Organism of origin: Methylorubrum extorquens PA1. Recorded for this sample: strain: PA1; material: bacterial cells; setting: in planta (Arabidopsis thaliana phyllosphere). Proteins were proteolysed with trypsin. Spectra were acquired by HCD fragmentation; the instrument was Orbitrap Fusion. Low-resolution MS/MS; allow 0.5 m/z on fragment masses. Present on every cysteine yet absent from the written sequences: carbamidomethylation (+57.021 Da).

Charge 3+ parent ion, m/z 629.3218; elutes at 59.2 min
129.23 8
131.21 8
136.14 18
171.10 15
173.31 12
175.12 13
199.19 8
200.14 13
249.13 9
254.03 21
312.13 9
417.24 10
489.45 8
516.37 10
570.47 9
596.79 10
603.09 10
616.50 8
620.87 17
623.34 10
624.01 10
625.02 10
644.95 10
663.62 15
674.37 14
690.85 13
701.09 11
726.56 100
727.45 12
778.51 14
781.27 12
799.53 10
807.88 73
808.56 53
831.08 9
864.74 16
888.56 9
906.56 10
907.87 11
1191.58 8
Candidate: ASLYANQTMKDFVIER, probability 99%
Modifications: none | Chemical formula: C83H132N22O26S | Precursor error: +1.7 ppm | Explained intensity: 50% | Bonds covered: 10 of 15 | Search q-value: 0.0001 | Precursor neutral mass: 1884.944 Da | Residues the ladder does not order: N6-M9, D11-F12, I14-E15
Labelled peaks: y12++ = 726.56; y13++ = 807.88; imm. Y = 136.14; y14++ = 864.74; y6 = 778.51; y1 = 175.12; y11++ = 690.85; y15++ = 907.87; precursor-H2O+++ = 623.34; y4 = 516.37; y3 = 417.24; y7 = 906.56; y10-H2O++ = 625.02; y7-H2O = 888.56; a2 = 131.21